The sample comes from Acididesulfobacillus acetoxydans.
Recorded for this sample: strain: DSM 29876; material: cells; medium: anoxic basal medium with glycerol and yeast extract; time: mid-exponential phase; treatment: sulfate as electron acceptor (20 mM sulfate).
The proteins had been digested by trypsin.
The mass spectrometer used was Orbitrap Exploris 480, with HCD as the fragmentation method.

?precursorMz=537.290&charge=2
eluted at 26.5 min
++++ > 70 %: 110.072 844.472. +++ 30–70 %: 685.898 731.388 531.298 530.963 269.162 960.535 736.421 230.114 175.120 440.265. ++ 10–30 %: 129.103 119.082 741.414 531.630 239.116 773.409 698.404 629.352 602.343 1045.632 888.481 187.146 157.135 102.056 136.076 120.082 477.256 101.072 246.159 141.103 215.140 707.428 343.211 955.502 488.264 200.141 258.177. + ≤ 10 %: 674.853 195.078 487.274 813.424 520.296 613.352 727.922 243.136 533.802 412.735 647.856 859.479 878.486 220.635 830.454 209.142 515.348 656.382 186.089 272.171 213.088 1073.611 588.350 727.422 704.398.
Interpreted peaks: y(6) 844.472, y(5) 731.388, b(2) 230.114, y(1) 175.120, y(4) 602.343, E immonium 102.056, Q immonium 101.072, y(7)-NH3 955.502, b(2)-NH3 213.088
Interpretation: TQIEQWLR
Certainty: 90%
PTMs: none; Monoisotopic mass: 1072.5665 Da; Intensity explained: 21%; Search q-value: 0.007; Measured neutral mass: 1072.565 Da; Order taken from the database: T1-Q2, Q5-L7
Likely interfering peptide: TLGRFQLSGIPPAPR, 3+, precursor 537.31. Ions: b(2) 215.140, y(2) 272.171, y(3) 343.211, y(4) 440.265, y(7) 707.428, b(9) 960.535, b(10) 1073.611